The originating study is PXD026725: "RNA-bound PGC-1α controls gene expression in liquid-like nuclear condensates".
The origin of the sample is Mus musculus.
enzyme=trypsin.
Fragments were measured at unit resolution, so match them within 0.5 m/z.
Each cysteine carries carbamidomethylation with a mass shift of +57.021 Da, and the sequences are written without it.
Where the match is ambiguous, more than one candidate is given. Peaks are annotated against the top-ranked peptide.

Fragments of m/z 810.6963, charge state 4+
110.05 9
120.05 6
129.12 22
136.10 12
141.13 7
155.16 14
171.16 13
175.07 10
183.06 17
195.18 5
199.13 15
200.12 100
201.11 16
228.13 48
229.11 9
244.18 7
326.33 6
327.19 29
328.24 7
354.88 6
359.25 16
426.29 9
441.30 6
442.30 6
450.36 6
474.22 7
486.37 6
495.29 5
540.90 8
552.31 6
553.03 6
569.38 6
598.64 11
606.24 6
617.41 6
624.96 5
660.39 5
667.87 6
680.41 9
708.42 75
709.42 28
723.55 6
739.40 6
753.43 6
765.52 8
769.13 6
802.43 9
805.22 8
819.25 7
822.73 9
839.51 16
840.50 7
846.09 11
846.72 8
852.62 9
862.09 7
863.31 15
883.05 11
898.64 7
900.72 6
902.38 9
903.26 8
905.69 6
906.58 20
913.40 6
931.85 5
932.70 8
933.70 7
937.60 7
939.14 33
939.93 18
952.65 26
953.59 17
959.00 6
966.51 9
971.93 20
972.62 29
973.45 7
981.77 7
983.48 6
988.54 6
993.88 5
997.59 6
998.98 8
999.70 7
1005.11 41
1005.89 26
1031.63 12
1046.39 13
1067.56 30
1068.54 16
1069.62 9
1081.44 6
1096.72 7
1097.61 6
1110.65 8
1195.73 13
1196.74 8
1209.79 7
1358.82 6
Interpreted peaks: 175.07 y1 +R; 359.25 y3 +LA; 474.22 y4 +D; 708.42 y6 +PH; 839.51 y7 +M; 952.65 y8 +L; 1067.56 y9 +D; 1195.73 y10 +K; 598.64 y10(2+); 1358.82 y11 +Y; 723.55 y12(2+) +S; 802.43 y14(2+) +GT; 846.09 y15(2+) +S; 902.38 y16(2+) +L; 959.00 y17(2+) +L; 939.14 y25(3+); 971.93 y26(3+) +V; 1005.11 y27(3+) +V; 228.13 b2 +NI; 327.19 b3 +V; 426.29 b4 +V; 966.51 b9; 819.25 b15(2+); 932.70 b18-H2O(2+); 200.12 a2; 998.98 b27(3+) or y27-H2O(3+); 110.05 imm. H; 120.05 imm. F; 136.10 imm. Y; 709.42 y6 13C; 840.50 y7 13C; 953.59 y8 13C; 1068.54 y9 13C; 1196.74 y10 13C
Top candidate: NIVVVEGVRIPFLLSGTSYKDLMPHDLAR
How sure: very high, 99%
PTMs: none
Calculated mass: 3238.7536 Da
Error: +0.8 ppm
Backbone bonds with an ion: 18 of 28
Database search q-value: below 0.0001
Species: Mus musculus
Precursor neutral mass: 3238.756 Da